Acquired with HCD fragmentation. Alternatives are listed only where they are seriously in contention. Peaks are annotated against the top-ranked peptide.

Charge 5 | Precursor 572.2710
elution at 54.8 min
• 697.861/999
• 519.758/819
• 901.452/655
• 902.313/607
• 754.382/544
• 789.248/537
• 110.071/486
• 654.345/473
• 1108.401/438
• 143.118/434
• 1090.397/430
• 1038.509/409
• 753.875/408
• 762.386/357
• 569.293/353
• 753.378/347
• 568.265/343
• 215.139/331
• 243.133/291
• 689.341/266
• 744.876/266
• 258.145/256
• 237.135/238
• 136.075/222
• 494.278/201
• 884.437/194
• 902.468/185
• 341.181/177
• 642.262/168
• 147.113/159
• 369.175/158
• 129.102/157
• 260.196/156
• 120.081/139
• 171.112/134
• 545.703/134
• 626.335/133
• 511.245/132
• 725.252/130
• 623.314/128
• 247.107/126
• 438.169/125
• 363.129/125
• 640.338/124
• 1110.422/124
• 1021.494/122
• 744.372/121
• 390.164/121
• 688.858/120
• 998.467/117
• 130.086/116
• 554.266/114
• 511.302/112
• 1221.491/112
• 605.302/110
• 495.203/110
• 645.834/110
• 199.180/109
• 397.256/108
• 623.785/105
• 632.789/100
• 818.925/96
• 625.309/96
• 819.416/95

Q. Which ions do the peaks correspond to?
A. 147.113 = y1, 260.196 = y2, 397.256 = y3, 511.302 = y4, 640.338 = y5, 754.382 = y6, 901.452 = y7, 1038.509 = y8, 519.758 = y8^2+, 569.293 = y9^2+, 654.345 = y11^2+, 697.861 = y12^2+, 762.386 = y13^2+, 818.925 = y14^2+, 1108.401 = b9, 1221.491 = b10, 129.102 = y1-H2O, 130.086 = y1-NH3, 623.314 = y5-NH3, 511.245 = y8-NH3^2+, 645.834 = y11-NH3^2+, 688.858 = y12-H2O^2+, 753.378 = y13-H2O^2+, 753.875 = y13-NH3^2+, 789.248 = b6-H2O, 1090.397 = b9-H2O, 545.703 = b9-H2O^2+, 143.118 = GL-CO internal, 171.112 = GL internal, 215.139 = LE-CO internal, 237.135 = VH internal, 243.133 = LE internal, 258.145 = SGL internal, 110.071 = Imm-H, 120.081 = Imm-F, 136.075 = Imm-Y

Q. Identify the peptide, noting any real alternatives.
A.
* EYM[+15.9949]DHDLMGLLESGLVHFNENHIK [95%]

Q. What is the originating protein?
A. Cyclin-dependent kinase 13 (CDK13, Q14004), residues 792 to 815.

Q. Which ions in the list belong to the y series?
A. y1, y2, y3, y4, y5, y6, y7, y8, y9, y11, y12, y13 and y14.

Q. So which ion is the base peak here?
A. The peak at m/z 697.861 is the ion y12^2+, which here means the last 12 residues (SGLVHFNENHIK), charge 2+.

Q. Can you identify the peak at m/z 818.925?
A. The peak at m/z 818.925 belongs to y14^2+, i.e. the last 14 residues (LESGLVHFNENHIK), charge 2+.